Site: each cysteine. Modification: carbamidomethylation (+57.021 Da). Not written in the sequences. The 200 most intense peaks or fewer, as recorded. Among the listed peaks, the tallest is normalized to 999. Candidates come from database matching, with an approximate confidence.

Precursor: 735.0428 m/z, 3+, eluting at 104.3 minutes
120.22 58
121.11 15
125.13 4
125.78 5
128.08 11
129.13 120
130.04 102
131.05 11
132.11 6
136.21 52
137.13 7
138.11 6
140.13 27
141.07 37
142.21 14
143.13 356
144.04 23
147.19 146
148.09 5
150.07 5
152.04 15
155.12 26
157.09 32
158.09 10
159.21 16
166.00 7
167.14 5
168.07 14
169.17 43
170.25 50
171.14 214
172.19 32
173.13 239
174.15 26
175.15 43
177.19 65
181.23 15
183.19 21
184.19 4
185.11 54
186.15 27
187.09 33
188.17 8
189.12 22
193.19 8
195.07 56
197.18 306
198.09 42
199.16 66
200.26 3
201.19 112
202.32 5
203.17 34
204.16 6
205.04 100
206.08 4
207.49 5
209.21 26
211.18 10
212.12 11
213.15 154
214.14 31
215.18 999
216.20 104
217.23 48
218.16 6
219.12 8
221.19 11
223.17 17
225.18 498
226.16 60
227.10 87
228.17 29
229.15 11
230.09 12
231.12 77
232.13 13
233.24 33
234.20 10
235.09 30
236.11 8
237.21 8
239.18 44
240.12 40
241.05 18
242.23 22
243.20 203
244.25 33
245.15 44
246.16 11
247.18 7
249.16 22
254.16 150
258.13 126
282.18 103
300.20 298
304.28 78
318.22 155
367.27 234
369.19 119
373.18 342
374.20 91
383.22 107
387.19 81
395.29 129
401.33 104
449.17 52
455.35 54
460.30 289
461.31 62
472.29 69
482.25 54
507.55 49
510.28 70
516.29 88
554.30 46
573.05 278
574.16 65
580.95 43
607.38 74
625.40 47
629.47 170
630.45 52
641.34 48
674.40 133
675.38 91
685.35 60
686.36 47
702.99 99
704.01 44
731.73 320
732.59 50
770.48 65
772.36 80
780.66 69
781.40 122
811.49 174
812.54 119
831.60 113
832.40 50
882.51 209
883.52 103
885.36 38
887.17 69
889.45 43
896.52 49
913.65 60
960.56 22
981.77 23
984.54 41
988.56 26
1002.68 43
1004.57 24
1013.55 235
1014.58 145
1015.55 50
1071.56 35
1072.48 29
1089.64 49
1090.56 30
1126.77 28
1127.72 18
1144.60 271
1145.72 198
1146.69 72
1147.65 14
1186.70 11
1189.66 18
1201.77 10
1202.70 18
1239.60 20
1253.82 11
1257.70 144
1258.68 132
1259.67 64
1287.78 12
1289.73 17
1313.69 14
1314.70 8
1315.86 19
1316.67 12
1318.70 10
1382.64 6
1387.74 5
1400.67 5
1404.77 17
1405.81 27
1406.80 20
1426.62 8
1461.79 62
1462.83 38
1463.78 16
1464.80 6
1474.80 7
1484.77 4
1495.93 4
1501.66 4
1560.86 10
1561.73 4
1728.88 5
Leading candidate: ELGLETVGFLMMAHTISPEK (very strong, 99%)
Modifications: none
Elemental formula: C98H159N23O30S2
Mass error: +0.0 ppm
Explained intensity: 48%
Fragment matches:
m/z 147.19: y1
m/z 373.18: y3
m/z 460.30: y4
m/z 674.40: y6
m/z 811.49: y7
m/z 882.51: y8
m/z 1013.55: y9
m/z 1144.60: y10
m/z 573.05: y10++
m/z 1257.70: y11
m/z 629.47: y11++
m/z 702.99: y12++
m/z 1461.79: y13
m/z 731.73: y13++
m/z 831.60: y15++
m/z 243.20: b2
m/z 300.20: b3
m/z 129.13: y1-H2O
m/z 258.13: y2-H2O
m/z 225.18: b2-H2O
m/z 282.18: b3-H2O
m/z 395.29: b4-H2O
m/z 625.40: b6-H2O
m/z 215.18: a2
m/z 781.40: y14++ or b8-H2O
m/z 120.22: imm(F)
m/z 374.20: y3 13C
m/z 461.31: y4 13C
m/z 883.52: y8 13C
m/z 1014.58: y9 13C
m/z 1145.72: y10 13C
m/z 1258.68: y11 13C
m/z 1462.83: y13 13C

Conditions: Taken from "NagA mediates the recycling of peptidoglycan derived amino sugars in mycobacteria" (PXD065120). The sample is from Mycolicibacterium smegmatis. Conditions of this sample: material: whole cells; medium: Middlebrook 7H9; time: mid-exponential phase (OD600 0.8); genotype: wild type. Cleavage enzyme: trypsin. Data acquired on Orbitrap Fusion. Expect fragment mass errors of up to 0.5 m/z.